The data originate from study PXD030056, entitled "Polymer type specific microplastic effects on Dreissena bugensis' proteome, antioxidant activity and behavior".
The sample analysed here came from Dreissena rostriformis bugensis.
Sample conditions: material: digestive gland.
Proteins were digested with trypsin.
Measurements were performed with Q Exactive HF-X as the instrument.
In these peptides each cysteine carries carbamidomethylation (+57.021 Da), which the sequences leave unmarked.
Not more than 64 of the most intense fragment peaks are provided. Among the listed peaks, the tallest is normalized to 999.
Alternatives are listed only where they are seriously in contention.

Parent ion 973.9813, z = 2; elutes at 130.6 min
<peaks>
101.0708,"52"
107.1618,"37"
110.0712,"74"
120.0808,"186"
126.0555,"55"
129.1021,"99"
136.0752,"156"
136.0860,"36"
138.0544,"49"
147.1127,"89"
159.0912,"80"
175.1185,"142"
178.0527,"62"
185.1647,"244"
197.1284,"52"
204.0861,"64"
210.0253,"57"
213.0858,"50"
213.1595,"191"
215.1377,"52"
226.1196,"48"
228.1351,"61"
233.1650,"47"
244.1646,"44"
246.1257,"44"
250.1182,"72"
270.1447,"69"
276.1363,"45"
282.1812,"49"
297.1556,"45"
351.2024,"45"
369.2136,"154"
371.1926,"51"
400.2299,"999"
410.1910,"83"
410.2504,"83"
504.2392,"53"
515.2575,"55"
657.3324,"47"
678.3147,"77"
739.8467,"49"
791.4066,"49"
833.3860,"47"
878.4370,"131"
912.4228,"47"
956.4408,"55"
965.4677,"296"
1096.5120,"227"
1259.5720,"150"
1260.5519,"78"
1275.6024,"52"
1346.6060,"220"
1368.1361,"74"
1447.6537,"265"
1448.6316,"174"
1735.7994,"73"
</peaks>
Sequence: IVSSLTSYMSSLYDPQR (99%)
Calculated mass: 1945.9455 Da | Share of listed intensity explained: 61% | Cleavages seen: 12 of 16 | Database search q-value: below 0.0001 | From protein: Maestro heat-like repeat-containing protein family member 1 (DPMN_177843, A0A9D4IM11) | Protein positions: 1353-1369
Ion assignments:
400.2299  y3+
965.4677  y8+
1447.6537  y12+
185.1647  a2+
1096.5120  y9+
1346.6060  y11+
213.1595  b2+
136.0752  imm. Y
369.2136  b4-H2O+
1259.5720  y10+
175.1185  y1+
878.4370  y7+
678.3147  y5+
515.2575  y4+
215.1377  internal-LT
197.1284  internal-LT-H2O
101.0708  imm. Q
213.0858  internal-DP
282.1812  b3-H2O+
791.4066  y6+
226.1196  internal-PQ